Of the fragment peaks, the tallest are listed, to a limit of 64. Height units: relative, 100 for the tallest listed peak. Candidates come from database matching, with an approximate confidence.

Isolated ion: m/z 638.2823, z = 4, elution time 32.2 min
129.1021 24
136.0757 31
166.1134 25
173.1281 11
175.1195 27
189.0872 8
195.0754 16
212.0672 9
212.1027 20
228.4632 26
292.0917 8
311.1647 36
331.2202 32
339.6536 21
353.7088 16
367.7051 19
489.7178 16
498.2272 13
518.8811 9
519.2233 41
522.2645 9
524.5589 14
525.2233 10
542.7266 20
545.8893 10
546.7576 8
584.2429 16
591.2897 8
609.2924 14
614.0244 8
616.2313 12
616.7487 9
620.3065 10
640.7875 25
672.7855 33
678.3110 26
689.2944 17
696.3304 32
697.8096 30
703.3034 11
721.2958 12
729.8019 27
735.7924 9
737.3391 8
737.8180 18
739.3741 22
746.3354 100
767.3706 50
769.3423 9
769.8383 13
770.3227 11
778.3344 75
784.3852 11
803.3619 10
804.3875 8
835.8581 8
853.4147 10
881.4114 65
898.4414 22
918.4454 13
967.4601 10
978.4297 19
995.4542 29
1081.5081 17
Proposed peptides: {"YRTTSSANNPNLM(ox)YQDECDRR": 0.99}
Formula: C102H160N34O39S2
Explained intensity: 63%
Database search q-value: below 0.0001
Protein: Probable ATP-dependent RNA helicase DDX17 (DDX17, Q92841)
Residues: 567-587
Protein's organism: Homo sapiens
Neutral mass: 2549.100 Da
Fragment annotation:
175.1195 y1
331.2202 y2
166.1134 y2(2+)
339.6536 y5(2+)
542.7266 y8(2+)
672.7855 y10(2+)
729.8019 y11(2+)
778.3344 y12(2+)
519.2233 y12(3+)
522.2645 b4
609.2924 b5
696.3304 b6
767.3706 b7
881.4114 b8
995.4542 b9
498.2272 b9(2+)
546.7576 b10(2+)
640.7875 y10-CH4SO(2+)
697.8096 y11-CH4SO(2+)
721.2958 y11-NH3(2+)
746.3354 y12-CH4SO(2+)
591.2897 b5-H2O
978.4297 b9-NH3
489.7178 b9-NH3(2+)
739.3741 a7
853.4147 a8
967.4601 a9
189.0872 int. TS
212.1027 int. NP
136.0757 Y immonium

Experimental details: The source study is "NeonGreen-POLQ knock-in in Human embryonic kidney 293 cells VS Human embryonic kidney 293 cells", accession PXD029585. Sample origin: Homo sapiens. Conditions of this sample: strain: HEK-293T; material: nuclear extract; extract: mNeonGreen-Trap immunoprecipitation. The peptides result from digestion with trypsin. The peptide ions were fragmented by HCD; the mass spectrometer was Orbitrap Exploris 480.